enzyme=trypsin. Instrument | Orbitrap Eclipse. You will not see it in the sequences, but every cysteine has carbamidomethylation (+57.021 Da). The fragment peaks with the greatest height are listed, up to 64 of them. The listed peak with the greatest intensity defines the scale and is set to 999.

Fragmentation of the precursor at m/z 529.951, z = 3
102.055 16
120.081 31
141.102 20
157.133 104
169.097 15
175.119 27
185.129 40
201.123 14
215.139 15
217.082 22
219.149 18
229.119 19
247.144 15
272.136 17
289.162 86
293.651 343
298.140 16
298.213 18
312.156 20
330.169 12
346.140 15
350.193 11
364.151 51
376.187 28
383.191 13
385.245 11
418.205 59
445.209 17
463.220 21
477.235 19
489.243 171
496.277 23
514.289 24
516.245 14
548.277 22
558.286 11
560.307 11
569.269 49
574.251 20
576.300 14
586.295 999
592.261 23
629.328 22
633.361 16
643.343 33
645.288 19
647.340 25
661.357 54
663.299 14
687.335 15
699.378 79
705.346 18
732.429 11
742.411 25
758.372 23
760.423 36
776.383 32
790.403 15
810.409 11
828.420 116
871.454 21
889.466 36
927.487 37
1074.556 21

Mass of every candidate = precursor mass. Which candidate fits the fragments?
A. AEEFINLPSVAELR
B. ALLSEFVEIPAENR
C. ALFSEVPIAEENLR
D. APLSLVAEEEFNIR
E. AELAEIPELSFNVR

Answer: B
b and y ion matches: 1 for A, 18 for B, 4 for C, 2 for D and 1 for E.

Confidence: 99%
Assignments: 175.119: y1, 289.162: y2, 418.205: y3, 489.243: y4, 586.295: y5, 293.651: y5^2+, 699.378: y6, 350.193: y6^2+, 828.420: y7, 927.487: y8, 1074.556: y9, 185.129: b2, 298.213: b3, 385.245: b4, 514.289: b5, 661.357: b6, 760.423: b7, 889.466: b8, 272.136: y2-NH3, 569.269: y5-NH3, 810.409: y7-H2O, 496.277: b5-H2O, 643.343: b6-H2O, 742.411: b7-H2O, 871.454: b8-H2O, 157.133: a2, 633.361: a6, 732.429: a7, 141.102: int PA-CO, 169.097: int PA, 201.123: int LS, 217.082: int SE, 219.149: int FV-CO, 229.119: int VE, 247.144: int FV, 298.140: int PAE, 346.140: int SEF-H2O, 364.151: int SEF, 376.187: int EFV, 463.220: int SEFV, 477.235: int LSEF, 102.055: Imm-E, 120.081: Imm-F